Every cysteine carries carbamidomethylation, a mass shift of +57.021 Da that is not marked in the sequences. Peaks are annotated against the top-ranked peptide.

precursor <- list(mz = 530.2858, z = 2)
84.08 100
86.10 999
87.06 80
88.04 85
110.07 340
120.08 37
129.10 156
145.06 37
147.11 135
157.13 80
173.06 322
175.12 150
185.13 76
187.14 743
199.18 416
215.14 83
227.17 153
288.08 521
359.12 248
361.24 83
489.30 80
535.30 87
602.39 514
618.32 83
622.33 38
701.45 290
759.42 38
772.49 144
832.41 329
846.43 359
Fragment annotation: 84.08 imm(K-NH3), 86.10 imm(L/I), 88.04 a1, 129.10 y1-H2O, 145.06 a2, 147.11 y1, 173.06 b2, 187.14 int. TL-CO, 215.14 int. TL, 288.08 b3, 359.12 b4, 361.24 y3, 489.30 y4, 602.39 y5, 701.45 y6, 772.49 y7
Candidate: DGDAVIQTLK (very high)
Modifications: none
Elemental formula: C45H78N12O17
Bonds covered: 7 of 9
Protein's organism: Pseudomonas putida
Order not fixed by the main ion series: D1-G2, T8-L9

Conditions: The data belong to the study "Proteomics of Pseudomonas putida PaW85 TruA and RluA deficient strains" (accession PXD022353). The sample was prepared from Pseudomonas putida KT2440. Recorded for this sample: strain: PaW85 (KT2440 isogenic); material: whole cells; genotype: rluA deletion; medium: M9 glucose + casamino acids; time: mid-log phase. Proteins were subjected to digestion with trypsin. Instrument | LTQ Orbitrap XL.